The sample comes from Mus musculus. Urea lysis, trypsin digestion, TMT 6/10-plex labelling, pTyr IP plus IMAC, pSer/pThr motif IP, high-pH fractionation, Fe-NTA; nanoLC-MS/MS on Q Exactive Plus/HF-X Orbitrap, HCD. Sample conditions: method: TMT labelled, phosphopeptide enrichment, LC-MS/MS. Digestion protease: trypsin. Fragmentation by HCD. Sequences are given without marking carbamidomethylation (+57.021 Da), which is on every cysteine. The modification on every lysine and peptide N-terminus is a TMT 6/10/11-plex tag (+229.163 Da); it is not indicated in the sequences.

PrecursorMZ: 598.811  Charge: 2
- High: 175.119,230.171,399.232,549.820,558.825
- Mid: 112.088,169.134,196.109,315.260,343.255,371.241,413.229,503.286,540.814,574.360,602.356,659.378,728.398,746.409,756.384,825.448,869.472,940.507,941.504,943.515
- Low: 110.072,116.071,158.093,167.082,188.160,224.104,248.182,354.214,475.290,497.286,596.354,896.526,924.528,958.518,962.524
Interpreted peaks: 112.088 = immonium R-NH3, 158.093 = y1-NH3, 175.119 = y1, 230.171 = intact tag, 315.260 = a1, 343.255 = b1, 354.214 = y3-NH3, 371.241 = y3, 475.290 = a2, 497.286 = y5-H3PO4, 503.286 = b2, 549.820 = p-H3PO4 2+, 574.360 = a3, 596.354 = y6-H3PO4, 602.356 = b3, 659.378 = b4, 728.398 = b5-H3PO4, 756.384 = y7-H3PO4, 825.448 = b6-H3PO4, 924.528 = b7-H3PO4
Proposed peptides:
* LCVGS(ph)PVR (prob. 0.99)
PTMs: phosphorylation on S5; Calculated mass: 1195.5987 Da; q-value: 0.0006; Protein: E3 ubiquitin-protein ligase HUWE1 (Huwe1, Q7TMY8); Residues: 1073-1080; Measured neutral mass: 1195.607 Da; Order not shown by the fragments: P6-V7